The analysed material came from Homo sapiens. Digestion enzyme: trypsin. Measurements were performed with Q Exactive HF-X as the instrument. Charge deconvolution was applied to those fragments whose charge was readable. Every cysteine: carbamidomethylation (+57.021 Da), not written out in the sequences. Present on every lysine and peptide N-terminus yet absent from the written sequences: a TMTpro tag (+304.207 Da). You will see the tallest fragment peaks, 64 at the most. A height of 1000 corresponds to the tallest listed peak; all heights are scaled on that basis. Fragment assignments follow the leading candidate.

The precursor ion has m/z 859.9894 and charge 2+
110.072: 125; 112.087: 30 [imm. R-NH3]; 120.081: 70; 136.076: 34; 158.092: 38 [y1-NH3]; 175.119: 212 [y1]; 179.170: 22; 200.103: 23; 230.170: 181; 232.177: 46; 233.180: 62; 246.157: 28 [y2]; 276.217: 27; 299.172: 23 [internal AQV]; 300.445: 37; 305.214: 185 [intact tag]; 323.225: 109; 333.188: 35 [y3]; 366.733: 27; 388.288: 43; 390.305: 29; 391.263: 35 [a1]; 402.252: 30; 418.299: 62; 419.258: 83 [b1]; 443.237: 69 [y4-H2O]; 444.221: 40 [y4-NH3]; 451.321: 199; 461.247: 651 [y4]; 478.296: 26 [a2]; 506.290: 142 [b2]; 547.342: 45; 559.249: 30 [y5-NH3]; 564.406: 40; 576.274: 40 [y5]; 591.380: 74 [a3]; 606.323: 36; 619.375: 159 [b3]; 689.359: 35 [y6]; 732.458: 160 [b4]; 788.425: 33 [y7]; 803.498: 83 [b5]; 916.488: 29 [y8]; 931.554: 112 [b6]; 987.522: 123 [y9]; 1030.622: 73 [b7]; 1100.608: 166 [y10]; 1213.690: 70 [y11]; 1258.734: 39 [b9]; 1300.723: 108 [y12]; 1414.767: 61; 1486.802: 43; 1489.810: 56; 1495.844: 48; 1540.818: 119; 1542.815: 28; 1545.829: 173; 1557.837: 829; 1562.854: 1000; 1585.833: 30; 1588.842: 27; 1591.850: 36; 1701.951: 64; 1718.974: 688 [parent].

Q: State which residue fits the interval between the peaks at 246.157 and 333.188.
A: Observed 87.031, residue mass 87.032, matched to serine (S).

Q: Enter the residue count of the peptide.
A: The peptide is 13 residues long.

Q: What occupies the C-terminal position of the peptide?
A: R, arginine.

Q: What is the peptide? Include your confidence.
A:
- NSILAQVLDQSAR | very strong

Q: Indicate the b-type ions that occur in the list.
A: b1, b2, b3, b4, b5, b6, b7 and b9.

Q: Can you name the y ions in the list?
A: y1, y2, y3, y4, y5, y6, y7, y8, y9, y10, y11 and y12.